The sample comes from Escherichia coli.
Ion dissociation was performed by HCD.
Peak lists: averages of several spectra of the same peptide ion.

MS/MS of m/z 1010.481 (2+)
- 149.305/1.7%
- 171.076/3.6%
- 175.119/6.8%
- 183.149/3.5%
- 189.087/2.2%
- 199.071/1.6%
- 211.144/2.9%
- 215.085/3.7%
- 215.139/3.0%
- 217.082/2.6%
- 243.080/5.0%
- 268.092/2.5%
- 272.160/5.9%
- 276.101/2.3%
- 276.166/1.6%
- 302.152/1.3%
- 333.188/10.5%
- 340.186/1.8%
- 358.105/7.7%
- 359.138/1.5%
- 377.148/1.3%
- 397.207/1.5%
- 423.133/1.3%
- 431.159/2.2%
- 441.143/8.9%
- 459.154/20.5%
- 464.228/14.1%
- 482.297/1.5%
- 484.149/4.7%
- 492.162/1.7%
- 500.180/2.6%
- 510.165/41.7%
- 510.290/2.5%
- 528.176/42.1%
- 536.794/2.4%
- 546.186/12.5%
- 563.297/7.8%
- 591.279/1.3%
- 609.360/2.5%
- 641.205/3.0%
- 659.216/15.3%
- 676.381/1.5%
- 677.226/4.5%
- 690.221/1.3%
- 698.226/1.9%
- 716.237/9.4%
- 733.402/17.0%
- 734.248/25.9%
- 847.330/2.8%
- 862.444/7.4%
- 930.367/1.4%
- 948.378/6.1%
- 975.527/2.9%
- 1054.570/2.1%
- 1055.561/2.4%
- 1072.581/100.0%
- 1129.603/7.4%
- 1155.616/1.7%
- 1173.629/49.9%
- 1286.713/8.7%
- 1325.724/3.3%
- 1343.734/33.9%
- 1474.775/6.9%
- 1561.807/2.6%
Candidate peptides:
- C[Pyro-carbamidomethyl]VDTSMGLTPLEGLVMGTR | 99%
Modifications: cyclised carbamidomethylation on C1
Calculated mass: 2018.9475 Da
Intensity explained: 87%
Taxon: Escherichia coli
Peak annotations: y10 = 1072.581; y11 = 1173.629; b5-18 = 528.176; y13 = 1343.734; b7 = 734.248; b4 = 459.154; y7 = 733.402; b6-18 = 659.216; y4 = 464.228; b5 = 546.186; y3 = 333.188; b7-18 = 716.237; b4-18 = 441.143; y12 = 1286.713; y5 = 563.297; b3 = 358.105; y8 = 862.444; y14 = 1474.775; y1 = 175.119; b9 = 948.378; int GLT = 272.160; b2 = 243.080; b6 = 677.226; a2 = 215.085; int TS-18 = 171.076; int PL-28 = 183.149; y13-18 = 1325.724; int LT = 215.139; int PL = 211.144; y9 = 975.527; b8 = 847.330; int DT = 217.082; y15 = 1561.807; int PLEGL = 510.290; int PLEGLV = 609.360; y10^2 = 536.794; y10-17 = 1055.561; int SMG = 276.101; int TS = 189.087; a4 = 431.159; y10-18 = 1054.570; int PLE = 340.186; y11-18 = 1155.616; int DT-18 = 199.071; y2 = 276.166; int PLEG = 397.207; y6 = 676.381; b9-18 = 930.367; int MGL = 302.152; int TSMG = 377.148